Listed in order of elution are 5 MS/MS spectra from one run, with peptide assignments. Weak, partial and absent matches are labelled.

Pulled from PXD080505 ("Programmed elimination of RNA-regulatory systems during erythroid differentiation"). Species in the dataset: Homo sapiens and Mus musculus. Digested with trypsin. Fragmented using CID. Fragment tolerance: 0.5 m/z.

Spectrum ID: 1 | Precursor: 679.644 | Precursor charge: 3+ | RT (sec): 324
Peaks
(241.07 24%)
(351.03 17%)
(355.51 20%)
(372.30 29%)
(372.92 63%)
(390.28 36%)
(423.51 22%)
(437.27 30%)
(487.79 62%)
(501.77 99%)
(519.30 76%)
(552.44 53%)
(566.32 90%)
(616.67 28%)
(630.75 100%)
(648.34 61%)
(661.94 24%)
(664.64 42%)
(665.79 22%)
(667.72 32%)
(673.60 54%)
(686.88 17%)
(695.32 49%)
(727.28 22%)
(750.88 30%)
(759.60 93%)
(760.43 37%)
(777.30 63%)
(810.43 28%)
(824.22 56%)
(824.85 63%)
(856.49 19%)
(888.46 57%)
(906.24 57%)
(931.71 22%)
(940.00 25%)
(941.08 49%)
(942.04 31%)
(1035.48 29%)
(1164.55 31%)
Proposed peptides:
1. [TMT6plex]-RAGTEEEEEEEEQSR | 99%
Fragment annotation: 372.30 -> y3-H2O; 372.92 -> b5++; 390.28 -> y3; 437.27 -> b6++; 501.77 -> b7++; 519.30 -> y4; 566.32 -> b8++; 630.75 -> b9++; 648.34 -> y5; 673.60 -> precursor-H2O+++; 695.32 -> b10++; 750.88 -> b11-H2O++; 777.30 -> y6; 824.85 -> b12++; 856.49 -> b6-NH3; 888.46 -> b13++; 931.71 -> b14++; 1035.48 -> y8; 1164.55 -> y9

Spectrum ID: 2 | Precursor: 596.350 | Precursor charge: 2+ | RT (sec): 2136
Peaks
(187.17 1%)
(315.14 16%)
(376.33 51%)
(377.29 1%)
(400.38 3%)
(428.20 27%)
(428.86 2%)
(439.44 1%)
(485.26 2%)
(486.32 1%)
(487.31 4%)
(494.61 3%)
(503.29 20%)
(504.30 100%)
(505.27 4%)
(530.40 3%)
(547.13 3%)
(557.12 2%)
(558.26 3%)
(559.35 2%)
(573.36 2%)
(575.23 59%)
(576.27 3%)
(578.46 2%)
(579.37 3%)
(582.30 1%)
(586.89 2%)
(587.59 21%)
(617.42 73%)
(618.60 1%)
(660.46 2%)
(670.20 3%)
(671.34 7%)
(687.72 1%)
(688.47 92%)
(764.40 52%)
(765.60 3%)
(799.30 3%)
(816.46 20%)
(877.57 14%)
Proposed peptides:
1. DAQLFIQK[TMT6plex] | 65%
2. DAQIFIQK[TMT6plex] | 35%
Leucine and isoleucine cannot be told apart here.
Fragment annotation for the leading candidate: 315.14 -> b3; 376.33 -> y1; 377.29 -> y1 M+1; 428.20 -> b4; 487.31 -> y2-NH3; 503.29 -> y6++; 504.30 -> y2; 505.27 -> y2 M+1; 558.26 -> b5-NH3; 575.23 -> b5; 576.27 -> b5 M+1; 587.59 -> precursor-H2O++; 617.42 -> y3; 618.60 -> y3 M+1; 660.46 -> a6; 671.34 -> b6-NH3; 688.47 -> b6; 764.40 -> y4; 765.60 -> y4 M+1; 799.30 -> b7-NH3; 816.46 -> b7; 877.57 -> y5

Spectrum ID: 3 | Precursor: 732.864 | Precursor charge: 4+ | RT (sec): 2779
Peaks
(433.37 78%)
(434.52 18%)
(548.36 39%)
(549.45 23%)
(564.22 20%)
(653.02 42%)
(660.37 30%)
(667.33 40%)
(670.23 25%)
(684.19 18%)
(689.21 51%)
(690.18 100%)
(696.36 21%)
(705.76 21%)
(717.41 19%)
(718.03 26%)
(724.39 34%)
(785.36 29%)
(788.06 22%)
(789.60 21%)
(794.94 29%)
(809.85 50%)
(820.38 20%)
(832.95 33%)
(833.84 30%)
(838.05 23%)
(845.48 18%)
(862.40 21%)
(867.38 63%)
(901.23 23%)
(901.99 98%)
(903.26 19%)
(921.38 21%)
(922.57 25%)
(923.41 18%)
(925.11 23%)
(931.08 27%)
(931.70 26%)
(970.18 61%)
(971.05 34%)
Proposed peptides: unassigned

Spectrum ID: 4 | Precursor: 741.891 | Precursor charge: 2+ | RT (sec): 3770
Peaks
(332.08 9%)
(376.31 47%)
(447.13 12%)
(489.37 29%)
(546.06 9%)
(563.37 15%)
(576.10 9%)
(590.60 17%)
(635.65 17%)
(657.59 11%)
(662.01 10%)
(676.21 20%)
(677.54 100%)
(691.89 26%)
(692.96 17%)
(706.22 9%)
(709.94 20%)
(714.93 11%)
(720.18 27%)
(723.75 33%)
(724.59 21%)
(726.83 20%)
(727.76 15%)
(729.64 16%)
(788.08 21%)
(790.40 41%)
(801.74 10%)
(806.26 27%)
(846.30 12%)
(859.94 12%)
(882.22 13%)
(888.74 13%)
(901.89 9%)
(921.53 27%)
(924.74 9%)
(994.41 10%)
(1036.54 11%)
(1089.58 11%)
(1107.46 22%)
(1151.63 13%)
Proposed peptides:
1. M[Oxidation]ALDDMISTLK[TMT6plex] | 99%
Fragment annotation: 332.08 -> b3; 376.31 -> y1; 447.13 -> b4; 489.37 -> y2; 590.60 -> y3; 677.54 -> y4; 790.40 -> y5; 806.26 -> b7; 921.53 -> y6; 994.41 -> b9; 1036.54 -> y7; 1089.58 -> b10-H2O; 1107.46 -> b10; 1151.63 -> y8

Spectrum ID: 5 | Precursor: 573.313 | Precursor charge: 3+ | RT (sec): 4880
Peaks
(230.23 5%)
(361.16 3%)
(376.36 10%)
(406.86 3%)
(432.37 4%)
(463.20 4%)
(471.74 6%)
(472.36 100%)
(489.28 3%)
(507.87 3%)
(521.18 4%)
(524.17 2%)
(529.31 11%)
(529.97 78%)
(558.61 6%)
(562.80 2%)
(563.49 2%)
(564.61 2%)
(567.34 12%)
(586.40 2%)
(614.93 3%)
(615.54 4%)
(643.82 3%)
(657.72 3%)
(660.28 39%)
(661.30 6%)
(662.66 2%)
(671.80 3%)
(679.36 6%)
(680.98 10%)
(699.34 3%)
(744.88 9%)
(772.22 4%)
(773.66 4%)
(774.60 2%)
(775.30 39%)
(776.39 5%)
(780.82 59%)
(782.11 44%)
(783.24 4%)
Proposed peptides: unknown